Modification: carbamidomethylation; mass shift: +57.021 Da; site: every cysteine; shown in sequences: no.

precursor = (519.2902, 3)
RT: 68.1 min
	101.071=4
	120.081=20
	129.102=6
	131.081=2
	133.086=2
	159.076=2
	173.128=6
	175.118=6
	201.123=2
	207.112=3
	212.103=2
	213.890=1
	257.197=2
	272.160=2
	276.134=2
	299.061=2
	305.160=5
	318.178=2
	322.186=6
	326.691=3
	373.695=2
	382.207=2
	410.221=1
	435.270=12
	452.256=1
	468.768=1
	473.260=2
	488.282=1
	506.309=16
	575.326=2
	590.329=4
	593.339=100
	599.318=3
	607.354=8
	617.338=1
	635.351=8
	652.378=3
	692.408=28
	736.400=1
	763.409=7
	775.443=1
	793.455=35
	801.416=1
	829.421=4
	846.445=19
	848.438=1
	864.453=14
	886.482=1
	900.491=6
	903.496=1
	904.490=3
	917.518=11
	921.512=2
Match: KKGSSFQTVSALFR
Estimated confidence: 0.99
Formula: C70H114N20O20 | Calculated mass: 1554.8518 Da | Matched intensity: 87% | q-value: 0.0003 | Stretches of unproven order: G3-S5
Assignments: 593.34 y5 | 793.46 y7 | 692.41 y6 | 120.08 immonium F | 846.45 b8-H2O | 506.31 y4 | 864.45 b8 | 435.27 y3 | 635.35 b6 | 607.35 a6 | 763.41 b7 | 175.12 y1 | 129.10 b2++ | 322.19 y2 | 173.13 internal TV-CO | 305.16 y2-NH3 | 101.07 immonium Q | 904.49 y8-NH3 | 921.51 y8 | 575.33 y5-H2O | 473.26 b9-H2O++ | 131.08 internal SA-CO | 373.70 b7-NH3++ | 382.21 b7++ | 276.13 internal FQ | 201.12 internal TV | 257.20 b2 | 318.18 b6++ | 272.16 internal SAL | 159.08 internal SA | 775.44 y7-H2O | 452.26 y8-H2O++ | 903.50 y8-H2O | 617.34 b6-H2O | 488.28 b5

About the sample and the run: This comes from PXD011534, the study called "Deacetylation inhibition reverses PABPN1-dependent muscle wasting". Material from Mus musculus was analysed. The study asks how reduced PABPN1 levels cause muscle wasting by comparing proteome and acetylome of mouse muscles expressing shRNA against PABPN1 with control muscles. Acetylated peptides were enriched with anti-acetyl-lysine beads and analysed alongside total proteomes. The sample: genotype: PABPN1 knockdown (shRNA); extract: acetyl-lysine peptide enrichment. The proteins were cleaved with trypsin. MS/MS acquired on Q Exactive.